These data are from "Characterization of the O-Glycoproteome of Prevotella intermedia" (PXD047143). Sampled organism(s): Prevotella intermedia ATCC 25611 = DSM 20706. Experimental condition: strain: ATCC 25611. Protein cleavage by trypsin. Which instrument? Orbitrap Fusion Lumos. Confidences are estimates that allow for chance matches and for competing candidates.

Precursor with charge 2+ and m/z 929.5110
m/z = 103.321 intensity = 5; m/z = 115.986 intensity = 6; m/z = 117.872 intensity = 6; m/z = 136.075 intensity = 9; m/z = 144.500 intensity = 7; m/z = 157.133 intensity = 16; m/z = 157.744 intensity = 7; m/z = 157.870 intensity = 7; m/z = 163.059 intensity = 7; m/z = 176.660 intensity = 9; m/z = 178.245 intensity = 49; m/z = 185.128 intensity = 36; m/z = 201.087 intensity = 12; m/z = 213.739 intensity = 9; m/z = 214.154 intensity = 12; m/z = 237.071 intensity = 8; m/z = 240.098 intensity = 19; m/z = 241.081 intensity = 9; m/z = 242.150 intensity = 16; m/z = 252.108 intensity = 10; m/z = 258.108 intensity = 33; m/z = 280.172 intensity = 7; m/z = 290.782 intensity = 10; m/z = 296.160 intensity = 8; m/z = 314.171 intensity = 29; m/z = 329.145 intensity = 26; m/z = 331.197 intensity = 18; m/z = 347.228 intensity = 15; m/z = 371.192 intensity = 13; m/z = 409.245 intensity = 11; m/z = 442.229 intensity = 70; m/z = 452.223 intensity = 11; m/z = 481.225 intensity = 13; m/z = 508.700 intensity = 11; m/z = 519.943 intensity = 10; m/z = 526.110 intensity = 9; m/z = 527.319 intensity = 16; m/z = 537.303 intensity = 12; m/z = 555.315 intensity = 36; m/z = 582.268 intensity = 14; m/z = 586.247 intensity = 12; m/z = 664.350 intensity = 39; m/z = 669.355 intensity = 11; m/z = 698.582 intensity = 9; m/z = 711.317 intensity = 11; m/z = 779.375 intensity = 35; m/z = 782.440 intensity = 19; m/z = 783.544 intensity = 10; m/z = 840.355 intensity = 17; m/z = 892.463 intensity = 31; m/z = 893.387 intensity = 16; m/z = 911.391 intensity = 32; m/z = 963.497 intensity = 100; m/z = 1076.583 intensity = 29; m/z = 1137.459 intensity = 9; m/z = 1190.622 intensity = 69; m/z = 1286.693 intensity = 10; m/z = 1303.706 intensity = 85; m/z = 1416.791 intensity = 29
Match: IAEQIINIAIDSTETVK, very strong
Theoretical neutral mass: 1857.0095 Da; Matched intensity: 67%; Cleavages seen: 11 of 16; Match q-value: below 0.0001; Neutral mass: 1857.007 Da; Residues whose order the peaks leave open: I1-A2, S12-E14, T15-K17
Annotation: a2 (157.133), b2 (185.128), internal AE (201.087), internal QI-CO (214.154), internal EQ-H2O (240.098), internal QI (242.150), internal EQ (258.108), b3-H2O (296.160), b3 (314.171), internal AEQ (329.145), y3 (347.228), internal EQI (371.192), b4 (442.229), a5 (527.319), b5-H2O (537.303), b5 (555.315), y6 (664.350), y7 (779.375), b7 (782.440), y8 (892.463), y9 (963.497), y10 (1076.583), y11 (1190.622), y12 (1303.706), y13 (1416.791)